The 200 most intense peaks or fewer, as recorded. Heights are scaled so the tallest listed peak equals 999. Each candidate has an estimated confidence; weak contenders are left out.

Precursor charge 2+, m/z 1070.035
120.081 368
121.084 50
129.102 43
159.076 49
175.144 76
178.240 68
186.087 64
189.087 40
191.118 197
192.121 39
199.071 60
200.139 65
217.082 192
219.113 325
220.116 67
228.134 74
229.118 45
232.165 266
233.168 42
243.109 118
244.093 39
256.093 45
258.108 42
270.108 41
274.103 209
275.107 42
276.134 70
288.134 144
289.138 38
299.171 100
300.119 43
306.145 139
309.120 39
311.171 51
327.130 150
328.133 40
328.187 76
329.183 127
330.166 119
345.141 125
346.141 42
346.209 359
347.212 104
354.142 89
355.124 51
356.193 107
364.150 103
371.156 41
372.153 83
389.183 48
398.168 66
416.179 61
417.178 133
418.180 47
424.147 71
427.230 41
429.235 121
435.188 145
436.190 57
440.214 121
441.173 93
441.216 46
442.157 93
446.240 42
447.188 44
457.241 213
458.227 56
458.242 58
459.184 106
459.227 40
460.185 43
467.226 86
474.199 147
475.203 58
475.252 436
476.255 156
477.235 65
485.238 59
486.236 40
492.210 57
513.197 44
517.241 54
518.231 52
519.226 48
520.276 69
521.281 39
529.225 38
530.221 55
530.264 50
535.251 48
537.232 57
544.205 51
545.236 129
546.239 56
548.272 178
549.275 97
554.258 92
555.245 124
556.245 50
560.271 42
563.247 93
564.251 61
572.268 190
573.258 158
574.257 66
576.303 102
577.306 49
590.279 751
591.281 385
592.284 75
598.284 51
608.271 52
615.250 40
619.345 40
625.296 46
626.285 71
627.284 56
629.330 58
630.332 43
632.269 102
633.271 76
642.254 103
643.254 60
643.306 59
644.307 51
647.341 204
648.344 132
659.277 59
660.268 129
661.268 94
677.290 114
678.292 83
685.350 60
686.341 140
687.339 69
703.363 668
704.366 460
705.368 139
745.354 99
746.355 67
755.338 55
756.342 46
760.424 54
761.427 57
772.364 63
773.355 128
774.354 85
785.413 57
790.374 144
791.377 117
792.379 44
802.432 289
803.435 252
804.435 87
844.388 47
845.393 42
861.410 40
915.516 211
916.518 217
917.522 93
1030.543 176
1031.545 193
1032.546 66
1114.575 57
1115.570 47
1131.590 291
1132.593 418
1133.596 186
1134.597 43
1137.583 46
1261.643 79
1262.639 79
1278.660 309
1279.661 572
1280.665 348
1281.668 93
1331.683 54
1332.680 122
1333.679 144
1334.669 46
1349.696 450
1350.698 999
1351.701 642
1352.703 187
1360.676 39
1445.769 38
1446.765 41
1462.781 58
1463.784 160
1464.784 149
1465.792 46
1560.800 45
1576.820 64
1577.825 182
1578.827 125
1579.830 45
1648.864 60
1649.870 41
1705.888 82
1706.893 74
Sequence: unassigned

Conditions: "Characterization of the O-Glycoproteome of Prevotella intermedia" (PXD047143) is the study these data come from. The analysed material came from Prevotella intermedia ATCC 25611 = DSM 20706. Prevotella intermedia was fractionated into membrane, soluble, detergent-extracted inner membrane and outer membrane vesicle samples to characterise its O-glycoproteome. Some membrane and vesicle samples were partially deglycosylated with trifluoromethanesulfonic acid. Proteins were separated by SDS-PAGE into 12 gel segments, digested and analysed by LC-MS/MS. Sample conditions: strain: ATCC 25611. Cleaved with trypsin. For these measurements the instrument was Orbitrap Fusion Lumos and fragmentation was done by HCD.